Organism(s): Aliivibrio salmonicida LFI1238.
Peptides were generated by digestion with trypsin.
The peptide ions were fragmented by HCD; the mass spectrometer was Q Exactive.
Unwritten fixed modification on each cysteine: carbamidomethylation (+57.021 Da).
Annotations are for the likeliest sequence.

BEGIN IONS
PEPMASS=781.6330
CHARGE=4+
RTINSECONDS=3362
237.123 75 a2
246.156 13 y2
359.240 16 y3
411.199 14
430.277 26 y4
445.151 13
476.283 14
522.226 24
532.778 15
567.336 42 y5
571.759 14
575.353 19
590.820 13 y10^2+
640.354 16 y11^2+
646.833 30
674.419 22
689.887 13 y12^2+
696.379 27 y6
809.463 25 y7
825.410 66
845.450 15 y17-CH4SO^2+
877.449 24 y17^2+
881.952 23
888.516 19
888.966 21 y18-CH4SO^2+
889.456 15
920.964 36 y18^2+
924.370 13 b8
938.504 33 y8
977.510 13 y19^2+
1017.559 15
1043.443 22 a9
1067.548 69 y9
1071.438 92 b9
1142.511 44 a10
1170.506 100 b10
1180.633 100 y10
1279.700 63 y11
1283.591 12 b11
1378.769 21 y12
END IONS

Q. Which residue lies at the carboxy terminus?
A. Arginine (R)

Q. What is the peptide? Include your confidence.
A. TYDTDRDGFVISGGGGM(ox)VVIEELEHALAR
How sure: high, 99%
Alternative assignments: none close

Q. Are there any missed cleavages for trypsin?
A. 1 found, after R6.

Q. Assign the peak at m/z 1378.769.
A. Identity of m/z 1378.769: y12 - the last 12 residues (VVIEELEHALAR), charge 1+.

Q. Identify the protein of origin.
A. 3-oxoacyl-[acyl-carrier-protein] synthase 1 (fabB, B6EIW2), residues 219 to 247.

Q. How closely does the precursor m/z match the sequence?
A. m/z calculated: 781.6317. Resulting error: +1.6 ppm.